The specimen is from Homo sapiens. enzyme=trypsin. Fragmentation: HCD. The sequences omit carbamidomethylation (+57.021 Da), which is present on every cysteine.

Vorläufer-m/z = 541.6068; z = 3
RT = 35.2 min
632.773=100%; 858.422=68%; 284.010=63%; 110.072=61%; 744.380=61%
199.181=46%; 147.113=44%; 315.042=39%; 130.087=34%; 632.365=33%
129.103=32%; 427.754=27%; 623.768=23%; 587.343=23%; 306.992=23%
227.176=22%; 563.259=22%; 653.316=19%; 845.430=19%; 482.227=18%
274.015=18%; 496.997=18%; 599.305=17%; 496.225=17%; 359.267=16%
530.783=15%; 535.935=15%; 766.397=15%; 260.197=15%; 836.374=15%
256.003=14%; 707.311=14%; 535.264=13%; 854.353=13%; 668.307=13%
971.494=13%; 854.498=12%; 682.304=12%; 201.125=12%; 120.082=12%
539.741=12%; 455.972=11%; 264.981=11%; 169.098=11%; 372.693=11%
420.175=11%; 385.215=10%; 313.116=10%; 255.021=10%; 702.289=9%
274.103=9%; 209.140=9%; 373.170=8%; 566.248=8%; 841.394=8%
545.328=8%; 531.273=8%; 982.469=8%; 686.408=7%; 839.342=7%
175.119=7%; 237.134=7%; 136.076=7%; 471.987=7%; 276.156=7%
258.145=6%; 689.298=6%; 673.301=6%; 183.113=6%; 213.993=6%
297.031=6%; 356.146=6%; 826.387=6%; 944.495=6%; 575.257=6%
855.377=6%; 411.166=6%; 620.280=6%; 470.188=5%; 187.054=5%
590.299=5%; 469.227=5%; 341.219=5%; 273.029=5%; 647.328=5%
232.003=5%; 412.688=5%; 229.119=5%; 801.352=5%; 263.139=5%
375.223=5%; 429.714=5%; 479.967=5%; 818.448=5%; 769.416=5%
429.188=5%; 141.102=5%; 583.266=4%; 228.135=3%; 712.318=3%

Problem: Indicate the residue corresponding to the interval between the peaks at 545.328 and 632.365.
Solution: A gap of 87.037 fits serine (S), residue mass 87.032.

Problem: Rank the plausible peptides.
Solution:
1) (-17.03)-QNSLHGSFHSADVLK, probability 0.99

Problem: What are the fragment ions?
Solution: 632.773 b12^2+, 110.072 immonium H, 147.113 y1, 130.087 y1-NH3, 632.365 y6, 129.103 y1-H2O, 623.768 b12-H2O^2+, 563.259 b5, 599.305 y11^2+, 496.225 b9^2+, 359.267 y3, 535.935 parent-NH3^3+, 260.197 y2, 836.374 b8-H2O, 707.311 b7, 535.264 a5, 682.304 b13^2+, 120.082 immonium F, 539.741 b10^2+, 385.215 y7^2+, 313.116 b3, 274.103 int. SAD, 373.170 int. SADV, 566.248 b11-H2O^2+, 545.328 y5, 689.298 b7-H2O, 673.301 b13-H2O^2+, 575.257 b11^2+, 411.166 int. HSAD, 620.280 b6, 590.299 y11-H2O^2+, 647.328 y12-NH3^2+, 769.416 y7, 429.188 int. HGSF